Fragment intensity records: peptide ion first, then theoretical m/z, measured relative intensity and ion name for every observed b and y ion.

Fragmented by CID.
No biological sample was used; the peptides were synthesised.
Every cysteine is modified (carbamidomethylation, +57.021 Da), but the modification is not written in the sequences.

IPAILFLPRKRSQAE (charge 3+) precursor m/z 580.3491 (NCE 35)
211.1441=1 [b2]  219.0975=1 [y2]  282.1812=2 [b3]  347.1561=1 [y3]  395.2653=2 [b4]
434.1881=1 [y4]  437.7463=1 [y7^2]  486.2727=1 [y8^2]  508.3493=1 [b5]  511.3315=1 [b9^2]
542.8147=100 [y9^2]  575.3790=1 [b10^2]  590.2892=1 [y5]  616.3489=9 [y10^2]  653.4295=1 [b11^2]
655.4178=1 [b6]  672.8909=16 [y11^2]  696.9456=1 [b12^2]  718.3842=1 [y6]  729.4330=15 [y12^2]
760.9749=1 [b13^2]  764.9515=32 [y13^2]  768.5018=1 [b7]  796.4934=3 [b14^2]  813.4779=24 [y14^2]
865.5546=1 [b8]  874.4854=1 [y7]  971.5381=1 [y8]  1084.6222=1 [y9]  1305.8518=1 [b11]

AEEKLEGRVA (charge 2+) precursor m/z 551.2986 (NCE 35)
189.1234=1 [y2]  201.0870=14 [b2]  266.1479=1 [y5^2]  286.1579=1 [b5^2]  322.6899=1 [y6^2]
330.1296=10 [b3]  345.2245=3 [y3]  379.1900=1 [b7^2]  386.7374=27 [y7^2]  402.2459=54 [y4]
451.2587=95 [y8^2]  457.2405=24 [b8^2]  458.2245=8 [b4]  506.7747=43 [b9^2]  515.7800=17 [y9^2]
531.2885=73 [y5]  571.3086=21 [b5]  644.3726=100 [y6]  700.3512=17 [b6]  757.3727=1 [b7]
772.4676=20 [y7]  901.5101=12 [y8]  913.4738=2 [b8]  1012.5422=1 [b9]  1030.5527=1 [y9]

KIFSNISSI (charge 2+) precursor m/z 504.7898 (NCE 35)
219.1339=56 [y2]  242.1863=38 [b2]  306.1660=40 [y3]  352.2105=2 [b6^2]  389.2547=33 [b3]
395.7265=9 [b7^2]  419.2500=17 [y4]  439.2425=17 [b8^2]  476.2867=19 [b4]  533.2930=6 [y5]
590.3297=14 [b5]  620.3250=30 [y6]  703.4138=97 [b6]  767.3934=20 [y7]  790.4457=100 [b7]
877.4778=53 [b8]  880.4775=1 [y8]

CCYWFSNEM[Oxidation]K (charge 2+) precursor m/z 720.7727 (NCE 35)
294.1482=9 [y2]  312.6365=1 [y5^2]  321.0686=29 [b2]  386.1707=1 [y6^2]  423.1908=4 [y3]
479.2104=1 [y7^2]  484.1319=56 [b3]  537.2337=19 [y4]  624.2657=71 [y5]  640.7574=3 [y9^2]
670.2112=33 [b4]  771.3342=100 [y6]  817.2796=27 [b5]  904.3116=8 [b6]  957.4135=84 [y7]
1018.3546=4 [b7]  1120.4768=76 [y8]  1147.3972=7 [b8]  1280.5074=2 [y9]  1294.4326=5 [b9]

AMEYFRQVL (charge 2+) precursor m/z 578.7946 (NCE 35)
203.0849=4 [b2]  231.1703=2 [y2]  258.1686=1 [y4^2]  332.1275=5 [b3]  359.2289=1 [y3]
399.6838=1 [b6^2]  413.2345=1 [y6^2]  463.7131=14 [b7^2]  477.7558=7 [y7^2]  495.1908=4 [b4]
513.2473=100 [b8^2]  515.3300=8 [y4]  543.2761=3 [y8^2]  642.2592=4 [b5]  662.3984=11 [y5]
798.3604=4 [b6]  825.4617=14 [y6]  926.4189=11 [b7]  954.5043=13 [y7]  1025.4873=7 [b8]

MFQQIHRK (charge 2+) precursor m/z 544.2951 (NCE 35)
277.1821=1 [y4^2]  279.1162=6 [b2]  303.2139=17 [y2]  341.2114=1 [y5^2]  393.1918=1 [b6^2]
405.2407=17 [y6^2]  407.1747=11 [b3]  440.2728=35 [y3]  471.2423=35 [b7^2]  478.7749=14 [y7^2]
535.2333=100 [b4]  553.3569=20 [y4]  648.3174=10 [b5]  681.4155=29 [y5]  785.3763=20 [b6]
809.4741=22 [y6]  941.4774=11 [b7]  956.5425=4 [y7]

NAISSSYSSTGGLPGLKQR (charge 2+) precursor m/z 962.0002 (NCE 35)
299.1714=3 [b3]  303.1775=2 [y2]  386.2034=1 [b4]  431.2725=6 [y3]  463.2825=1 [y9^2]
473.2354=1 [b5]  513.8063=1 [y10^2]  544.3566=2 [y4]  557.3224=1 [y11^2]  560.2675=1 [b6]
600.8384=1 [y12^2]  601.3780=4 [y5]  682.3701=2 [y13^2]  698.4308=100 [y6]  723.3308=2 [b7]
725.8860=2 [y14^2]  769.4021=8 [y15^2]  810.3629=2 [b8]  811.5148=8 [y7]  812.9181=18 [y16^2]
868.5363=10 [y8]  869.4601=25 [y17^2]  897.3948=2 [b9]  904.9787=3 [y18^2]  925.5578=25 [y9]
998.4425=1 [b10]  1026.6055=15 [y10]  1055.4640=1 [b11]  1112.4855=4 [b12]  1113.6375=22 [y11]
1200.6696=29 [y12]  1225.5696=9 [b13]  1322.6223=1 [b14]  1363.7328=14 [y13]  1379.6438=1 [b15]
1450.7649=8 [y14]  1492.7278=2 [b16]  1537.7969=8 [y15]  1620.8228=1 [b17]  1624.8290=18 [y16]
1737.9130=1 [y17]  1748.8813=3 [b18]

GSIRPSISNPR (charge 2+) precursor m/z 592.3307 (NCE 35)
175.1190=1 [y1]  256.1530=2 [b5^2]  258.1448=1 [b3]  272.1717=9 [y2]  337.1850=1 [y6^2]
356.2110=1 [b7^2]  385.7114=3 [y7^2]  386.2146=6 [y3]  414.2459=21 [b4]  456.7485=1 [b9^2]
463.7620=3 [y8^2]  473.2467=6 [y4]  505.2749=1 [b10^2]  511.2987=2 [b5]  520.3040=7 [y9^2]
563.8200=2 [y10^2]  586.3307=2 [y5]  598.3307=1 [b6]  673.3628=4 [y6]  711.4148=6 [b7]
770.4155=100 [y7]  798.4468=6 [b8]  912.4897=38 [b9]  926.5167=1 [y8]  1009.5425=5 [b10]
1039.6007=1 [y9]

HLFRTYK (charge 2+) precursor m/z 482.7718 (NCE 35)
147.1128=2 [y1]  251.1503=58 [b2]  277.6635=1 [b4^2]  284.1661=1 [y4^2]  310.1761=2 [y2]
328.1874=1 [b5^2]  357.7003=1 [y5^2]  398.2187=3 [b3]  409.7190=18 [b6^2]  411.2238=3 [y3]
414.2423=6 [y6^2]  554.3198=2 [b4]  567.3250=6 [y4]  655.3674=2 [b5]  714.3933=100 [y5]
818.4308=13 [b6]  827.4774=34 [y6]

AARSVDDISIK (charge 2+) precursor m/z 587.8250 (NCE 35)
243.1452=1 [b5^2]  260.1969=7 [y2]  288.1736=1 [y5^2]  299.1826=3 [b3]  300.6586=1 [b6^2]
347.2289=12 [y3]  358.1721=1 [b7^2]  386.2146=1 [b4]  395.2213=1 [y7^2]  414.7141=1 [b8^2]
458.2302=5 [b9^2]  460.3130=71 [y4]  485.2831=2 [b5]  514.7722=1 [b10^2]  516.7878=1 [y9^2]
552.3064=1 [y10^2]  575.3399=34 [y5]  600.3100=40 [b6]  690.3668=3 [y6]  715.3369=100 [b7]
789.4352=2 [y7]  828.4210=16 [b8]  876.4673=6 [y8]  915.4531=30 [b9]  1028.5371=34 [b10]
1032.5684=1 [y9]